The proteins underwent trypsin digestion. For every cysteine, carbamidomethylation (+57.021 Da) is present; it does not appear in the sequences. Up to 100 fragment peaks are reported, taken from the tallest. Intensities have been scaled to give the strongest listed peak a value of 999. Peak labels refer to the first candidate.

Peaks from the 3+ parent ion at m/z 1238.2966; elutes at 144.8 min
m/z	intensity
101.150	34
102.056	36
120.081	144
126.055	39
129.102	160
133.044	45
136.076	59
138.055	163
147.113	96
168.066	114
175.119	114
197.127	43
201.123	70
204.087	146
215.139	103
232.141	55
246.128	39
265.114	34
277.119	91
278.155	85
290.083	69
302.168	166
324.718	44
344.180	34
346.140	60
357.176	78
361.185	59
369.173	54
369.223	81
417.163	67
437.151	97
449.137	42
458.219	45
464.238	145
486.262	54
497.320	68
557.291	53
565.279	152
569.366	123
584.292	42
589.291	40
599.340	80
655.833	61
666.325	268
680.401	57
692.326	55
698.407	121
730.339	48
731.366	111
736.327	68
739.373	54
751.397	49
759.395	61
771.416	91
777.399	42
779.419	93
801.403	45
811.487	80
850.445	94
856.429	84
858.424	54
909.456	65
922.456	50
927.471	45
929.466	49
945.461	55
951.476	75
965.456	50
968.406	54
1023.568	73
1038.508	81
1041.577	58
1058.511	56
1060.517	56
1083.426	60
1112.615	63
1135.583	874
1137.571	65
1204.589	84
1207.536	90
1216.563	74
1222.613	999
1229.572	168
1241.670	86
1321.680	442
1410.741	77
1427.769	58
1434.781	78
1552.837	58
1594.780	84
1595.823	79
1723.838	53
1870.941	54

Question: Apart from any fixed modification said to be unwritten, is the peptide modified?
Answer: No, none to report.

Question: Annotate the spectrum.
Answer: 147.113 y1, 278.155 y2, 464.238 y3, 565.279 y4, 666.325 y5, 779.419 y6, 850.445 y7, 1135.583 y10, 1222.613 y11, 1321.680 y12, 1434.781 y13, 1594.780 y14, 1723.838 y15, 1870.941 y16, 486.262 b4, 599.340 b5, 698.407 b6, 811.487 b7, 1041.577 b9, 1112.615 b10, 1241.670 b11, 1427.769 b13, 129.102 y1-H2O, 1204.589 y11-H2O, 680.401 b6-H2O, 1023.568 b9-H2O, 655.833 b12-H2O 2+, 1410.741 b13-NH3, 777.399 b15-H2O 2+, 856.429 b17-H2O 2+, 102.056 a1, 215.139 a2, 277.119 internal-FE, 290.083 internal-EC, 344.180 internal-LTE, 357.176 internal-PSTA, 417.163 internal-EAES, 437.151 internal-FEC, 120.081 Imm-F, 133.044 Imm-C(cam)

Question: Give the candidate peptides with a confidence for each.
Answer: EIKDIVLTEAESVGSSAIFECLVSPSTAITTWMK
Chance of being right: 0.99

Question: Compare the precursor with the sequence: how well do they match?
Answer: By calculation the m/z is 1238.2948, which means an error of +1.4 ppm.